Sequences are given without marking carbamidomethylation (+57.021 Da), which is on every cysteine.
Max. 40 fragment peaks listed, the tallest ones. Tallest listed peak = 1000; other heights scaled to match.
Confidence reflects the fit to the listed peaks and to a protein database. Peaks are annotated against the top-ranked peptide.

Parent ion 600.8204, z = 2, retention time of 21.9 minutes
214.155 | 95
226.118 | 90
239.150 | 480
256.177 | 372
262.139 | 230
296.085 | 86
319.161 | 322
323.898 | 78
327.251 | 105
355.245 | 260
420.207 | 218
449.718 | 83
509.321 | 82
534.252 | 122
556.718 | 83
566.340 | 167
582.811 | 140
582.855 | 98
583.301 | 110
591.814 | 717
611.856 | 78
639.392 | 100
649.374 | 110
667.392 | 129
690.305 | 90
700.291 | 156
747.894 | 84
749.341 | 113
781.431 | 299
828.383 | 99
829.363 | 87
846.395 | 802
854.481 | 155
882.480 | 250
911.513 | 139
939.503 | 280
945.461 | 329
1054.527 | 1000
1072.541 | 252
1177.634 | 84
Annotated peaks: y2 +DK = 262.139 | y3 +G = 319.161 | y4 +T = 420.207 | y5 +N = 534.252 | y8 +GGT = 749.341 | y9 +P = 846.395 | y10 +V = 945.461 | b2 +VR = 256.177 | b3 +V = 355.245 | b5 +PG = 509.321 | b6 +G = 566.340 | b7 +T = 667.392 | b8 +N = 781.431 | b9 +T = 882.480 | b10 +G = 939.503 | b11 +D = 1054.527 | y9-H2O = 828.383 | y9-NH3 = 829.363 | b2-NH3 = 239.150 | b7-H2O = 649.374 | a3 = 327.251 | a7 = 639.392 | a9 = 854.481 | prec-H2O(2+) = 591.814
Ranked matches: {"VRVPGGTNTGDK": "almost certain"}
Modifications: none
Elemental formula: C49H85N17O18
Intensity explained: 80%
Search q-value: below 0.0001
From protein: DnaJ homolog 1, mitochondrial (CTHT_0030270, G0S3Q7)
Taxon: Chaetomium thermophilum
Precursor neutral mass: 1199.626 Da
Residues the ladder does not order: V1-R2

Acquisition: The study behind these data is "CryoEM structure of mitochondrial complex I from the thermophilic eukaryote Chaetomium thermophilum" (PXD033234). The sample was prepared from Thermochaetoides thermophila. Mitochondrial complex I was purified from the thermophilic fungus Chaetomium thermophilum for a cryo-EM structure study. A single proteomic run checks the protein composition of the purified complex. Experimental condition: material: purified mitochondrial complex I. The proteins were cleaved with trypsin. Recorded with HCD fragmentation (instrument: Orbitrap Fusion Lumos).